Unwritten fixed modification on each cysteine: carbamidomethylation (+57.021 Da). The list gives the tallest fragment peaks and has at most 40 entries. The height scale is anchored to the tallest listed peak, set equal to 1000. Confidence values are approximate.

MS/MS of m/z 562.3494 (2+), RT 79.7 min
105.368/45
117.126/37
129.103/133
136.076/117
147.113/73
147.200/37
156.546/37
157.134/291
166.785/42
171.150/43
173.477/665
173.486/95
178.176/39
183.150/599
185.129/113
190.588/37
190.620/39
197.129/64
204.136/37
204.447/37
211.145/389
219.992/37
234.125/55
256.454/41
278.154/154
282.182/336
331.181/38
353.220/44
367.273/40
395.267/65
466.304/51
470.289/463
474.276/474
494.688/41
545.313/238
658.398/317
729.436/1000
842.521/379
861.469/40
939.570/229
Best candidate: ALPLALAPVMK (0.99)
PTMs: none
Formula: C53H94N12O12S
Monoisotopic mass: 1122.6835 Da
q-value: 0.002
From protein: Menaquinone reductase, molybdopterin-binding-like subunit (qrcB, Q72E84)
Protein's organism: Nitratidesulfovibrio vulgaris
Peptide ends: one end was not made by the enzyme
Order taken from the database: A1-L2, P8-V9
Fragment annotation: y1 = 147.113, y2 = 278.154, y4 = 474.276, y5 = 545.313, y6 = 658.398, y7 = 729.436, y8 = 842.521, y9 = 939.570, y9(2+) = 470.289, b2 = 185.129, b3 = 282.182, b4 = 395.267, b5 = 466.304, y1-H2O = 129.103, a2 = 157.134, a4 = 367.273, internal LP-CO = 183.150, internal PV = 197.129, internal LP = 211.145, internal ALAP = 353.220

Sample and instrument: Species sampled: Nitratidesulfovibrio vulgaris str. Hildenborough. Recorded for this sample: strain: Hildenborough DSM 644; material: whole cell pellet; treatment: no sulfamethoxazole; dose: 0 µM; medium: hydrogen, acetate, sulfate; time: day 31, late stationary phase; extract: tryptic digest of crude extract. Proteolysis: trypsin. The spectra come from Orbitrap Fusion, and fragmentation was by HCD.